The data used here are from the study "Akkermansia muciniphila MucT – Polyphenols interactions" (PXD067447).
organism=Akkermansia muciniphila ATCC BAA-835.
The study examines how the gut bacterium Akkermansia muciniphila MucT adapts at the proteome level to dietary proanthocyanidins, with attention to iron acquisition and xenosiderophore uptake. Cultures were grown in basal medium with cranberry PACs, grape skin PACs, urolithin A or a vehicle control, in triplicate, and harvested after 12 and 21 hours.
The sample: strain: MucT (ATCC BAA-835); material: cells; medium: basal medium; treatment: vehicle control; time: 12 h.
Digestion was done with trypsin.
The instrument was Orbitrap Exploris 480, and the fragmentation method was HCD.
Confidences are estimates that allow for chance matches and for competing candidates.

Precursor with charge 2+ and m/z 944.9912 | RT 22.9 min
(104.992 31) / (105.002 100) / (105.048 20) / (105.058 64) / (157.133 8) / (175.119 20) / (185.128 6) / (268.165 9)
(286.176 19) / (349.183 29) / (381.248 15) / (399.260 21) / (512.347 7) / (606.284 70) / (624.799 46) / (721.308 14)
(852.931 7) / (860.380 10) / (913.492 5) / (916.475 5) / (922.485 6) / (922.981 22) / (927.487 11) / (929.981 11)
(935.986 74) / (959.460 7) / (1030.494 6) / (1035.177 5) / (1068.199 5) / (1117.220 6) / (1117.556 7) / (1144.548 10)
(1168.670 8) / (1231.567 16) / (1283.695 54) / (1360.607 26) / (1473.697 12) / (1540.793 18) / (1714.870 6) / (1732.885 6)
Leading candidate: AITLIESNAVRDQESSR
Reliability: high
Elemental formula: C77H133N25O30; Calculated mass: 1887.9650 Da; Matched intensity: 62%; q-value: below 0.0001; Protein match: LAO/AO transport system ATPase (Amuc_2020, B2UP59); Location: 32-48; Taxon: Akkermansia muciniphila
Ion assignments: 157.13 a2+ | 175.12 y1+ | 185.13 b2+ | 268.17 b3-H2O+ | 286.18 b3+ | 349.18 y3+ | 381.25 b4-H2O+ | 399.26 b4+ | 512.35 b5+ | 606.28 y5+ | 624.80 y11++ | 721.31 y6+ | 852.93 y15++ | 860.38 y7-NH3+ | 913.49 b9+ | 935.99 precursor-H2O++ | 959.46 y8-NH3+ | 1030.49 y9-NH3+ | 1168.67 b11+ | 1231.57 y11-NH3+ | 1283.70 b12+ | 1360.61 y12-NH3+ | 1473.70 y13-NH3+ | 1540.79 b14+ | 1714.87 b16+